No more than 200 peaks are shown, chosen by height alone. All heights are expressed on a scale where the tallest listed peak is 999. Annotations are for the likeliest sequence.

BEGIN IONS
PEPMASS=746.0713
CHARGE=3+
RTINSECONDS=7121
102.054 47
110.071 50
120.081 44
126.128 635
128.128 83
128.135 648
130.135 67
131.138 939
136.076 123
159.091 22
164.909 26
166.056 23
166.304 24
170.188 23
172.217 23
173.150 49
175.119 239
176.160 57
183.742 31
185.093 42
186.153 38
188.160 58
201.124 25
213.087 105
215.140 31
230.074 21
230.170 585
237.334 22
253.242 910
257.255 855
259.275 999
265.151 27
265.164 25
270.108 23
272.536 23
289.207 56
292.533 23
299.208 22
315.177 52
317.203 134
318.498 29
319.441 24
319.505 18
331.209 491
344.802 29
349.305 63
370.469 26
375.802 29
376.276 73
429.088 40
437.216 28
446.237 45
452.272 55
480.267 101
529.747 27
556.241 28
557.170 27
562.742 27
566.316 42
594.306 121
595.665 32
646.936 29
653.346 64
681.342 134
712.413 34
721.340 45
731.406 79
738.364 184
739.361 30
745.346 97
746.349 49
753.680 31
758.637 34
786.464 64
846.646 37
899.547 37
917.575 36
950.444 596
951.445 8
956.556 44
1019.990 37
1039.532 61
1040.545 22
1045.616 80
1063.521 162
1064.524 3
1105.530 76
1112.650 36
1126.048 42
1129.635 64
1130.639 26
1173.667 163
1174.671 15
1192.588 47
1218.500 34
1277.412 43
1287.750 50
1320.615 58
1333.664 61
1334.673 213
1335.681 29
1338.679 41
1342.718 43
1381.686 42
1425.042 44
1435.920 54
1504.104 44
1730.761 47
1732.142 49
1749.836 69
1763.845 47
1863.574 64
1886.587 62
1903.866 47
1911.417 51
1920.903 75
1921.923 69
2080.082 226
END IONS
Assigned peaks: 175.119 is y1, 331.209 is y3, 446.237 is y4, 1045.616 is y7, 1173.667 is y8, 317.203 is b1, 480.267 is b2, 594.306 is b3, 681.342 is b4, 738.364 is b5, 950.444 is b7, 1063.521 is b8, 1320.615 is b10, 786.464 is y5-NH3, 899.547 is y6-NH3, 721.340 is b5-NH3, 289.207 is a1, 452.272 is a2, 566.316 is a3, 653.346 is a4, 270.108 is internal GPD, 102.054 is imm E, 136.076 is imm Y, 230.170 is cleaved tag, 126.128 is reporter, 128.128 is reporter, 128.135 is reporter, 130.135 is reporter, 131.138 is reporter, 739.361 is b5 M+1, 951.445 is b7 M+1, 1064.524 is b8 M+1, 1174.671 is y8 M+1
Peptide: (tmt)-SYNSGPDLQEIK(tmt)DGVR
Confidence: very strong, 99%
Other contenders: nothing close
Cleavages seen: 12 of 15
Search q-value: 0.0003
Precursor neutral mass: 2235.192 Da
Residues whose order the peaks leave open: P6-D7, I11-K12, G14-V15

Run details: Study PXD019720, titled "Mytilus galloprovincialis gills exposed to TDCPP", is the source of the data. organism=Mytilus galloprovincialis. Recorded for this sample: run type: fraction series; material: gills; mixed conditions: control, solvent control (acetone) and TDCPP 10 µg/L at 7 and 28 days; extract: high pH reversed-phase peptide fraction; fraction: fraction 4. Cleaved with trypsin. Instrument for these spectra: LTQ Orbitrap Elite.